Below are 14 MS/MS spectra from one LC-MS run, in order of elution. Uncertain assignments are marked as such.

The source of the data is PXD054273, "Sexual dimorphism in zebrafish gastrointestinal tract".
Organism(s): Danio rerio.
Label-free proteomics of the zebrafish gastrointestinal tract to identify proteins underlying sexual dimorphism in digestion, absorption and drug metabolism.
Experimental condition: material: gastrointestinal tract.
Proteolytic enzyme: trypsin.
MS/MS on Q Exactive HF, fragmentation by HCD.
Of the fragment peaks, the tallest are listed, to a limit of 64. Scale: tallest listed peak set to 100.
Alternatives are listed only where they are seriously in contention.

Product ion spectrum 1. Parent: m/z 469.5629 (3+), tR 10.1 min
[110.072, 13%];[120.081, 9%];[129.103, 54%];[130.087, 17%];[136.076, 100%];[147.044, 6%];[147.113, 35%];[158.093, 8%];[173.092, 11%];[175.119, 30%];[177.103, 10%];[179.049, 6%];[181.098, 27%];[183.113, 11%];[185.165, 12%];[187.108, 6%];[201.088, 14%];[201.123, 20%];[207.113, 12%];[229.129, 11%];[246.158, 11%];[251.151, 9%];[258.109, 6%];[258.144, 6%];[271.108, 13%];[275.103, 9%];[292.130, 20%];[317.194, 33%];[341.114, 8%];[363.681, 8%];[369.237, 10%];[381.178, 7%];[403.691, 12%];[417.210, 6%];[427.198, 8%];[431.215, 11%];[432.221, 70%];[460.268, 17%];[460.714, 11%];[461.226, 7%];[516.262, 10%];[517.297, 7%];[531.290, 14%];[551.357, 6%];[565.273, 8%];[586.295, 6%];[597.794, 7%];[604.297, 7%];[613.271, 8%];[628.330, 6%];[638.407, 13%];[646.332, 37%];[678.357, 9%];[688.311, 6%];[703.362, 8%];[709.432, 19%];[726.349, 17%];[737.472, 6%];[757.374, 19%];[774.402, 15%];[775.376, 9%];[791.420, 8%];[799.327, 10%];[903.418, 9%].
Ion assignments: 136.076 = imm(Y), 158.093 = y1-17, 175.119 = y1, 229.129 = y2-17, 246.158 = y2, 258.109 = internal DAA, 317.194 = y3, 431.215 = y11^3+, 432.221 = y4, 516.262 = y9^2+, 531.290 = y5, 597.794 = y10^2+, 903.418 = y8
Sequence: NPYKQEDVDAAR via the M+1 peak
How sure: confident, 99%
Modifications: none; Elemental formula: C59H92N18O22

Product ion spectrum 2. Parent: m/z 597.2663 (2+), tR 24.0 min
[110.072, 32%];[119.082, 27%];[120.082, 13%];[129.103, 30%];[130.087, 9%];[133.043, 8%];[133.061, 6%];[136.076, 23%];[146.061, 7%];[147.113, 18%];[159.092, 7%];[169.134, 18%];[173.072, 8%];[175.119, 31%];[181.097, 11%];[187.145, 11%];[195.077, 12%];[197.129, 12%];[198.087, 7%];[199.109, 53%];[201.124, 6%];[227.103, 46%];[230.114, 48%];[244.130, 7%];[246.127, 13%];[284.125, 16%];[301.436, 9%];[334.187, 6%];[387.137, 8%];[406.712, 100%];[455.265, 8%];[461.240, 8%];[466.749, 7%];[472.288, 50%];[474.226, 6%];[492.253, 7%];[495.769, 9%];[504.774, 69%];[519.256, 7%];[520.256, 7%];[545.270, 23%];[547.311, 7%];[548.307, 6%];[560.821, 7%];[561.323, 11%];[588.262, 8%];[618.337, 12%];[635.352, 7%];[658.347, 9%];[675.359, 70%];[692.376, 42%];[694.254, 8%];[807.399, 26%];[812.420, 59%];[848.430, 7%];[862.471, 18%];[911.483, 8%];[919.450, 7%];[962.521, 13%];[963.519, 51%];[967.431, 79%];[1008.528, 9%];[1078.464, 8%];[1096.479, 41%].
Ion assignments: 133.043 = imm(C(cam)), 136.076 = imm(Y), 175.119 = y1, 199.109 = a2, 227.103 = b2, 387.137 = b3, 455.265 = y4-17, 461.240 = internal YPSL, 472.288 = y4, 588.262 = p-18^2+, 635.352 = y5, 692.376 = y6, 807.399 = y7, 967.431 = y8, 1078.464 = y9-18, 1096.479 = y9
Sequence: PEC(cam)DGYPSLR
How sure: confident, 99%
Modifications: carbamidomethylation on C3; Elemental formula: C50H76N14O18S; Mass error: -0.2 ppm

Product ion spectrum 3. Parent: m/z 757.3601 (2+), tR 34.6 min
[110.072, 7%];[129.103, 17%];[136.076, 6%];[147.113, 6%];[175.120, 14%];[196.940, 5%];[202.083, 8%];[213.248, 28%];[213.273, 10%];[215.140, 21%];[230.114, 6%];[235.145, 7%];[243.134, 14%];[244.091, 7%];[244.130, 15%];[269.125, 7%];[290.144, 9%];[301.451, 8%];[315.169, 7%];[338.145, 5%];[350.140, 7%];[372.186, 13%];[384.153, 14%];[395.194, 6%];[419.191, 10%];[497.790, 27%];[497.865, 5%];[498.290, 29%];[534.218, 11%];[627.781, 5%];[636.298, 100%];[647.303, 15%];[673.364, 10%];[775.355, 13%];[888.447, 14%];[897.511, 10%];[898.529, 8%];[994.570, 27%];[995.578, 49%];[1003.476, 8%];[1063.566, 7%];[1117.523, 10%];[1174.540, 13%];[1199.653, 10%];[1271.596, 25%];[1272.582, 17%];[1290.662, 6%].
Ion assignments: 175.120 = y1, 215.140 = a2, 243.134 = b2, 269.125 = internal PGN, 290.144 = y2, 384.153 = internal PGND, 419.191 = y3, 534.218 = y4, 627.781 = y11-17^2+, 636.298 = y11^2+, 647.303 = y5, 775.355 = y6, 888.447 = y7, 1003.476 = y8, 1117.523 = y9, 1174.540 = y10, 1271.596 = y11
Sequence: IEPGNDLQLDEDR
How sure: confident, 99%
Modifications: none; Elemental formula: C62H100N18O26; Mass error: +0.0 ppm

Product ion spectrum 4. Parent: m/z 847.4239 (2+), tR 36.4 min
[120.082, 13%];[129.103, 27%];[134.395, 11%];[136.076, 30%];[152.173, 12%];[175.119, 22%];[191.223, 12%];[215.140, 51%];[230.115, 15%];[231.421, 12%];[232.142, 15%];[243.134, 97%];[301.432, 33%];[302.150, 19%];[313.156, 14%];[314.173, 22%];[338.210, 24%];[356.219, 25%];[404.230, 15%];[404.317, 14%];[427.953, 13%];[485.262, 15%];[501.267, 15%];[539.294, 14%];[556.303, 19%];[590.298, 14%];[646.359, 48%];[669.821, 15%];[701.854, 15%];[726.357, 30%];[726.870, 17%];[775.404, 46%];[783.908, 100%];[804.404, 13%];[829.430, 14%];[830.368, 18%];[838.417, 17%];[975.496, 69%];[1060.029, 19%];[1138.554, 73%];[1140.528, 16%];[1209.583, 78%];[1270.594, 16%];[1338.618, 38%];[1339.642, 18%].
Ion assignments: 136.076 = imm(Y), 175.119 = y1, 215.140 = a2, 230.115 = internal ATG, 232.142 = y2, 243.134 = b2, 314.173 = internal LEA, 338.210 = b3-18, 356.219 = b3, 404.230 = y4, 485.262 = b4, 556.303 = b5, 646.359 = y6, 669.821 = y12^2+, 726.357 = y13^2+, 775.404 = y7, 829.430 = y8-17, 838.417 = p-18^2+, 975.496 = y9, 1138.554 = y10, 1209.583 = y11, 1338.618 = y12
Sequence: ELLEAYEAEGK(cam)ATGR
How sure: leaning, 70%

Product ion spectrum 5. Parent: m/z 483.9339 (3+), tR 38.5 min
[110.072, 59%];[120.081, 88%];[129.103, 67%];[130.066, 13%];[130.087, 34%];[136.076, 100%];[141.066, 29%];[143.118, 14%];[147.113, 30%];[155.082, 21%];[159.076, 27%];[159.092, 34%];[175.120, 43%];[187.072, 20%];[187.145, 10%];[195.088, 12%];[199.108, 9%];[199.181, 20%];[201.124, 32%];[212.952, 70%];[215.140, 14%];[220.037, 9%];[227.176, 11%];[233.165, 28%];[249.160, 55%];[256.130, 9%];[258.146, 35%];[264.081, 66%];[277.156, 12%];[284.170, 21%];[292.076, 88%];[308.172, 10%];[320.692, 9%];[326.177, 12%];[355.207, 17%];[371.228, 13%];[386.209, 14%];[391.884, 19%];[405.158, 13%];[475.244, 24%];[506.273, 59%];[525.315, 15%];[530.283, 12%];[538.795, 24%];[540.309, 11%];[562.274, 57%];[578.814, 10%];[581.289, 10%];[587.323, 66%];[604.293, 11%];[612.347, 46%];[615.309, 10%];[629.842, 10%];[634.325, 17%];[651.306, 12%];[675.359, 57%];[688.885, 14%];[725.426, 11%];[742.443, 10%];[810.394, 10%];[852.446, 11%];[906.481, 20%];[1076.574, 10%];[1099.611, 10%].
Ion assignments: 120.081 = imm(F), 136.076 = imm(Y), 175.120 = y1, 249.160 = a2, 258.146 = internal GLS, 277.156 = b2, 391.884 = y10^3+, 506.273 = y4, 530.283 = y9-17^2+, 538.795 = y9^2+, 578.814 = y10-17^2+, 587.323 = y10^2+, 634.325 = y5, 906.481 = y7, 1076.574 = y9
Sequence: YLPGLSK(cam)QPSFR
How sure: leaning, 75%

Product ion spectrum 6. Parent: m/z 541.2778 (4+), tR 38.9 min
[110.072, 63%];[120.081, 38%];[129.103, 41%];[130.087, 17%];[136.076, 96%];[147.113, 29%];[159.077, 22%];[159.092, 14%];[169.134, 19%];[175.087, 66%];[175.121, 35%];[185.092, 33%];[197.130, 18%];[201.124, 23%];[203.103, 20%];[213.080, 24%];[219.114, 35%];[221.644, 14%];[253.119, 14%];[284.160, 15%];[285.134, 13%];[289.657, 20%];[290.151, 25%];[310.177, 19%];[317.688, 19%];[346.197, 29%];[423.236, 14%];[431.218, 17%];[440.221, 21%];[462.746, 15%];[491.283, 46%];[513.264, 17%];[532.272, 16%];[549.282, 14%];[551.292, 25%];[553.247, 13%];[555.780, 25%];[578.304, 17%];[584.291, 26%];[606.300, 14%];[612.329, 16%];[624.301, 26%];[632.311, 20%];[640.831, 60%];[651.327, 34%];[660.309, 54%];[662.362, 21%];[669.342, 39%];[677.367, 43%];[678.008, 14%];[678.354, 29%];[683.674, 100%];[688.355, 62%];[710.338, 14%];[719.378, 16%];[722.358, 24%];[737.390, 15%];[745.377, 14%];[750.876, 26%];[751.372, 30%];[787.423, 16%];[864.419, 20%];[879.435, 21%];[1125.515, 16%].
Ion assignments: 110.072 = imm(H), 120.081 = imm(F), 136.076 = imm(Y), 175.121 = y1, 185.092 = internal PS, 423.236 = y3, 462.746 = y7^2+, 549.282 = b5, 551.292 = y4, 555.780 = y8^2+, 584.291 = y9^2+, 632.311 = y10-17^2+, 640.831 = y10^2+, 651.327 = y16^3+, 662.362 = b6, 669.342 = y11^2+, 683.674 = y17^3+, 688.355 = y5, 750.876 = y12^2+, 751.372 = y12^2+ isotope, 787.423 = y6
Sequence: LPSHNIYGLGE(cam)HVHQTFR
How sure: leaning, 75%
Alternative assignments: LPSHNIYGLGEH(cam)VHQTFR - doubtful, 10%

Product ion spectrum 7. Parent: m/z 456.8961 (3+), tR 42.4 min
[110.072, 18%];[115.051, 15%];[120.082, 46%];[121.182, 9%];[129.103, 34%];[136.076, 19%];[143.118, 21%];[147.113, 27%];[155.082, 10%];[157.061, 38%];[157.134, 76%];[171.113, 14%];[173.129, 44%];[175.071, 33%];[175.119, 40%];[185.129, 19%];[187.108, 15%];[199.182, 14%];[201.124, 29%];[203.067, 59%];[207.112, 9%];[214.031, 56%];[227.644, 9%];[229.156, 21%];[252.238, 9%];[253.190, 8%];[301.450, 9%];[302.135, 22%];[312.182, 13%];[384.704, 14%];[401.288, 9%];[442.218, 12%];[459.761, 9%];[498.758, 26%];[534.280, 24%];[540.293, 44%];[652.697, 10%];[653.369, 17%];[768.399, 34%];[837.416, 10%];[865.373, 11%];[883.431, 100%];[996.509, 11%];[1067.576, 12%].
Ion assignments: 110.072 = imm(H), 143.118 = internal VA-28, 157.134 = internal AI-28, 171.113 = internal VA, 175.071 = a2, 175.119 = y1, 185.129 = internal AI, 203.067 = b2, 302.135 = b3, 312.182 = y2, 384.704 = y6^2+, 442.218 = y7^2+, 498.758 = y8^2+, 534.280 = y9^2+, 540.293 = y4, 653.369 = y5, 768.399 = y6, 883.431 = y7, 996.509 = y8
Sequence: SDVAIDDIS(fo)LHR
How sure: fairly confident, 90%
Modifications: formylation on S9; Elemental formula: C57H93N17O22; Mass error: -1.2 ppm

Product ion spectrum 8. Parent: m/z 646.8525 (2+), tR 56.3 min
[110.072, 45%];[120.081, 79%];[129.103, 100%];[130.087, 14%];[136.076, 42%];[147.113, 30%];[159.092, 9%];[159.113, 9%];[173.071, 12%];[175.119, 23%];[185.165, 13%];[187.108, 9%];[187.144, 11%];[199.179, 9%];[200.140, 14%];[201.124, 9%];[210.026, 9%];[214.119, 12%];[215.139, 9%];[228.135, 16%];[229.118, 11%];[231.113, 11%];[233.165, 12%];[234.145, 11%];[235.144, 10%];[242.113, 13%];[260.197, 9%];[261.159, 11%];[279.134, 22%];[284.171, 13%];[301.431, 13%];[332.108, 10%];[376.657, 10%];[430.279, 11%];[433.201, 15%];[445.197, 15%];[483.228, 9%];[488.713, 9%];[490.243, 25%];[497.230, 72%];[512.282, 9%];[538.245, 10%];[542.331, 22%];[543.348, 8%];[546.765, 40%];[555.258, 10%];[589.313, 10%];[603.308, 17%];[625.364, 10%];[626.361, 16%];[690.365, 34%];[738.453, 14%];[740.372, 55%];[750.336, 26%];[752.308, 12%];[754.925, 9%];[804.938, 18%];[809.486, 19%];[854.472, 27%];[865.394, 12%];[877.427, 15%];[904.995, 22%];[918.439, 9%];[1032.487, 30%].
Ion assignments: 110.072 = imm(H), 129.103 = y1-18, 130.087 = y1-17, 147.113 = y1, 214.119 = a2, 242.113 = b2, 284.171 = y2, 512.282 = y4, 555.258 = b5, 625.364 = y5, 738.453 = y6, 809.486 = y7
Sequence: (fo)-NVNQALLDLHK
How sure: leaning, 70%

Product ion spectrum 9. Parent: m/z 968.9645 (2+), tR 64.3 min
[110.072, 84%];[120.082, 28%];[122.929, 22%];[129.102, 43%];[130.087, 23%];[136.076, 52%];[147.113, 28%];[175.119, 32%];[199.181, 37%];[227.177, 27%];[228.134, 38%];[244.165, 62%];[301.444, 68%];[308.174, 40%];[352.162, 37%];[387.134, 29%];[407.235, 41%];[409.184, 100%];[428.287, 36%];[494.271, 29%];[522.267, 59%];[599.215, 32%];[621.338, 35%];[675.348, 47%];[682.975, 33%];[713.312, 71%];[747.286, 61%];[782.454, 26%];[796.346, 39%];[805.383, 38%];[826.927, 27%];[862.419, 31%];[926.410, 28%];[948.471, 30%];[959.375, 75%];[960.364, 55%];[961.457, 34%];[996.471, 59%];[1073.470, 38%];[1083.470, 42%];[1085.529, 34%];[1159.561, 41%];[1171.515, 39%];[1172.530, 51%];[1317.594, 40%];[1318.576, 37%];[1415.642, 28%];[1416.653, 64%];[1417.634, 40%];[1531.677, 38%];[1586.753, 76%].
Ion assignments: 110.072 = imm(H), 120.082 = imm(F), 129.102 = y1-18, 130.087 = y1-17, 136.076 = imm(Y), 147.113 = y1, 244.165 = y2, 308.174 = internal HGI, 352.162 = b3, 407.235 = y3, 409.184 = b4, 494.271 = a5, 522.267 = b5, 621.338 = b6, 1416.653 = b14
Sequence: DVHGIVSFGSSLGC(cam)NYPK
How sure: fairly confident, 90%
Modifications: carbamidomethylation on C14; Elemental formula: C85H129N23O27S; Mass error: -0.2 ppm

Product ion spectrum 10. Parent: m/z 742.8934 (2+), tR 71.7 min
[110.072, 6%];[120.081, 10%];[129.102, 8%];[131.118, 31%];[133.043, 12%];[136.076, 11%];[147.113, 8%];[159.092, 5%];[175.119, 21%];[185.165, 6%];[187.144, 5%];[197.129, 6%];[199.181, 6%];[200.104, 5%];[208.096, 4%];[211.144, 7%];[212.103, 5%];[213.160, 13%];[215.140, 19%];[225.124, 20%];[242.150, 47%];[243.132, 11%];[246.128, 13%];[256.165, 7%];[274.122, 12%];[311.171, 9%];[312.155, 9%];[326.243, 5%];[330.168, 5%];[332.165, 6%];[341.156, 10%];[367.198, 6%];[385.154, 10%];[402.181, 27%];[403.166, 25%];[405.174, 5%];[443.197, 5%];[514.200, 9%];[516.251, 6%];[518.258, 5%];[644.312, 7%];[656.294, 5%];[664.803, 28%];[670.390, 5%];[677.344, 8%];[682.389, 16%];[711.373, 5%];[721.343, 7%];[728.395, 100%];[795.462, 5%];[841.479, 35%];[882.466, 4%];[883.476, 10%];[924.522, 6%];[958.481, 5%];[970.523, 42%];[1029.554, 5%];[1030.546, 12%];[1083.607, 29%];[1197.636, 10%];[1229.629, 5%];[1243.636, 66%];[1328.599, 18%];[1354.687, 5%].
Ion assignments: 133.043 = imm(C(cam)), 175.119 = y1, 211.144 = internal IP, 225.124 = b2-17, 242.150 = b2, 246.128 = internal C(cam)L-28, 274.122 = internal C(cam)L, 385.154 = b3-17, 402.181 = b3, 403.166 = internal C(cam)LE, 405.174 = y3, 516.251 = internal C(cam)LEI, 518.258 = y4, 644.312 = b5, 677.344 = y11-18^2+, 711.373 = y6-17, 728.395 = y6, 841.479 = y7, 970.523 = y8, 1083.607 = y9, 1243.636 = y10
Sequence: LQC(cam)LEIPILS(fo)DR
How sure: fairly confident, 90%
Modifications: carbamidomethylation on C3 and formylation on S10; Elemental formula: C64H109N17O21S; Mass error: +1.2 ppm

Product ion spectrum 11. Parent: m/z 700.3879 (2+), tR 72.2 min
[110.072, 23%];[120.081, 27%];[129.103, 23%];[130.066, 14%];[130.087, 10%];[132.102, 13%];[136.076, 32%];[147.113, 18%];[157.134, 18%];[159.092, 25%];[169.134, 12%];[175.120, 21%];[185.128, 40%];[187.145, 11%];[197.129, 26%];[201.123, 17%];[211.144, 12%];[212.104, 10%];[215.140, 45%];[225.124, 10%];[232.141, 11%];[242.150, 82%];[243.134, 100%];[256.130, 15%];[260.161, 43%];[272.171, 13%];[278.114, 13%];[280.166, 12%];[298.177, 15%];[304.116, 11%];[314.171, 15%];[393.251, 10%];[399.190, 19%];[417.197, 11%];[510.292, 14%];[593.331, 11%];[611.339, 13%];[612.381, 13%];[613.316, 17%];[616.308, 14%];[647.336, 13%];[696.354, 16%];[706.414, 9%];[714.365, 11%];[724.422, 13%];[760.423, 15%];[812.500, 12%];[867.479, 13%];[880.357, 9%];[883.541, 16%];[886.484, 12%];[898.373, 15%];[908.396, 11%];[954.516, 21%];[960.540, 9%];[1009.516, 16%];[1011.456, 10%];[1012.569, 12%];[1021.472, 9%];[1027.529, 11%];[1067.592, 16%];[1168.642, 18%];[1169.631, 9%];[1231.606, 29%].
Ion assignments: 132.102 = y1, 157.134 = a2, 185.128 = b2, 242.150 = y2-18, 243.134 = y2-17, 260.161 = y2, 280.166 = internal PVT-18, 298.177 = internal PVT, 304.116 = internal SDT, 314.171 = b3, 417.197 = internal TLSD, 510.292 = b5, 593.331 = b6-18, 611.339 = b6, 613.316 = internal PVTLSD, 706.414 = b7-18, 724.422 = b7, 1009.516 = b10-18, 1027.529 = b10
Sequence: LAEPVTLSDTIQL
How sure: confident, 99%
Modifications: none; Elemental formula: C62H106N14O22; Mass error: +0.5 ppm

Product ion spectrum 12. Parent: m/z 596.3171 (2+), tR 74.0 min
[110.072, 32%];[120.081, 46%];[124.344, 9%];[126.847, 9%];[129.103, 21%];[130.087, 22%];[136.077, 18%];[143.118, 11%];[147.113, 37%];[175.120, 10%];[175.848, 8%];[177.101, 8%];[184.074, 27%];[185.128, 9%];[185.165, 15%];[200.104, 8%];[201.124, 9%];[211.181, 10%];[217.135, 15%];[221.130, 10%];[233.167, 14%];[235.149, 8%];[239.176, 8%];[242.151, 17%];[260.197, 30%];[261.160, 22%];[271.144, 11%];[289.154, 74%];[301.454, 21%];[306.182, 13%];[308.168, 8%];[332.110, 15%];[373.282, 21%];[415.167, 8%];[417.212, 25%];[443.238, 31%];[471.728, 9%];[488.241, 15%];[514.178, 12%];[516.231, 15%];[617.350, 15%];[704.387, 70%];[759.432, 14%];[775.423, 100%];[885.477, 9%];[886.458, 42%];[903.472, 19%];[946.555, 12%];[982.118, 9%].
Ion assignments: 120.081 = imm(F), 129.103 = y1-18, 130.087 = y1-17, 147.113 = y1, 200.104 = internal QA, 242.151 = internal LQ, 260.197 = y2, 261.160 = a2, 271.144 = b2-18, 289.154 = b2, 332.110 = internal SED, 373.282 = y3, 417.212 = b3, 443.238 = y8-18^2+, 488.241 = b4, 617.350 = y5, 704.387 = y6, 775.423 = y7, 885.477 = y8-18, 886.458 = y8-17, 903.472 = y8
Sequence: (fo)-FLQASEDLLK
How sure: fairly confident, 85%
Modifications: formylation on the N-terminus; Elemental formula: C54H86N12O18; Mass error: +1.1 ppm

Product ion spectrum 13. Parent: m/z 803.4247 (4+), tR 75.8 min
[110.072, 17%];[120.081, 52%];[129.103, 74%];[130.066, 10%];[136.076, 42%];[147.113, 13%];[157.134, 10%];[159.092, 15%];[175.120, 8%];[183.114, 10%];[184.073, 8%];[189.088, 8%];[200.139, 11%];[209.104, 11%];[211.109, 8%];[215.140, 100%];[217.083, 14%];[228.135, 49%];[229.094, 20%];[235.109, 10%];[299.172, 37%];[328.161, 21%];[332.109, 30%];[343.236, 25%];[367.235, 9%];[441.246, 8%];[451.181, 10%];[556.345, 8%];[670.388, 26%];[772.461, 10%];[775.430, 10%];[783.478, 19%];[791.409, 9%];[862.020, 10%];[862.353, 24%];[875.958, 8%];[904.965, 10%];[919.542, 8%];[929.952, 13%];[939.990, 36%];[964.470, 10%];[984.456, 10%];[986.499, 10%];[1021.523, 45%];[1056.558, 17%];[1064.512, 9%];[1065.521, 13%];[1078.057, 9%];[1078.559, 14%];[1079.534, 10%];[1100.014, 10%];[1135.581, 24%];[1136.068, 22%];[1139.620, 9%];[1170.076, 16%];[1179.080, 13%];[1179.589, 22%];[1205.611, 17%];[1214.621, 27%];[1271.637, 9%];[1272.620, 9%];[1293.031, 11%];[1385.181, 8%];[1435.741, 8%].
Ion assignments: 110.072 = imm(H), 120.081 = imm(F), 136.076 = imm(Y), 200.139 = a2, 211.109 = b2-17, 215.140 = y2, 228.135 = b2, 229.094 = internal NN, 235.109 = internal AY, 299.172 = b3, 328.161 = internal NNV, 343.236 = y3, 441.246 = internal INNV, 556.345 = y5, 670.388 = y6, 783.478 = y7, 875.958 = b15^2+, 939.990 = b17^2+, 1021.523 = b18^2+, 1056.558 = y10, 1078.057 = b19^2+, 1078.559 = b19^2+ isotope, 1135.581 = b20^2+, 1170.076 = b21-18^2+, 1179.080 = b21^2+, 1179.589 = b21^2+ isotope, 1205.611 = b22-18^2+, 1214.621 = b22^2+, 1385.181 = b25^2+
Sequence: LNALGVYGHYFRPYVGAYLDSAINNVKPV
How sure: confident, 99%
Modifications: none; Elemental formula: C151H224N38O40; Mass error: +1.1 ppm

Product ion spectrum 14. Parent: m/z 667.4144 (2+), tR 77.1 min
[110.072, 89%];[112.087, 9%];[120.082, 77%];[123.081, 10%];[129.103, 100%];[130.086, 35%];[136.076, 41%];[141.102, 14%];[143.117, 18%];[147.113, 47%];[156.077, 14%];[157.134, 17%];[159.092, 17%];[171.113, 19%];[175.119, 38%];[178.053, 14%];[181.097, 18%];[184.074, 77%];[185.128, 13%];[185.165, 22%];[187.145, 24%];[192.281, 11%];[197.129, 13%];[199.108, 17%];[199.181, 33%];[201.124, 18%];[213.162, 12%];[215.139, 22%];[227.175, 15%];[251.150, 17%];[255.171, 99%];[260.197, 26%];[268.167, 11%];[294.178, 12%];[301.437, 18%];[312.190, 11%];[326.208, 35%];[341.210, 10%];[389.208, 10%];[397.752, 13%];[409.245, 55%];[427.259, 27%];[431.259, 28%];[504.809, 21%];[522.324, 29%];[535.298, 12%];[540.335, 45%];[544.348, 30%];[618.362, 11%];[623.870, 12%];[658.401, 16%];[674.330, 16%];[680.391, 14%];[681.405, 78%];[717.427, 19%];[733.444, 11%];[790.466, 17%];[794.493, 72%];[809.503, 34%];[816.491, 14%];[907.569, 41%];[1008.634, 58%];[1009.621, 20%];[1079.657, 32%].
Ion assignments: 110.072 = imm(H), 129.103 = y1-18, 130.086 = y1-17, 143.117 = internal LG-28, 147.113 = y1, 157.134 = internal LA-28, 171.113 = internal LG, 185.128 = internal LA, 187.145 = internal TI-28, 197.129 = internal TI-18, 215.139 = internal TI, 227.175 = a2, 251.150 = internal LH, 255.171 = b2, 260.197 = y2, 326.208 = b3, 341.210 = y6^2+, 397.752 = y7^2+, 409.245 = b4-18, 427.259 = b4, 431.259 = y4, 504.809 = y9^2+, 522.324 = b5-18, 540.335 = b5, 544.348 = y5, 658.401 = p-18^2+, 681.405 = y6, 794.493 = y7, 907.569 = y8, 1008.634 = y9, 1079.657 = y10
Sequence: (fo)-ILATILHLGNLK
How sure: fairly confident, 90%
Modifications: formylation on the N-terminus; Elemental formula: C62H108N16O16; Mass error: +1.0 ppm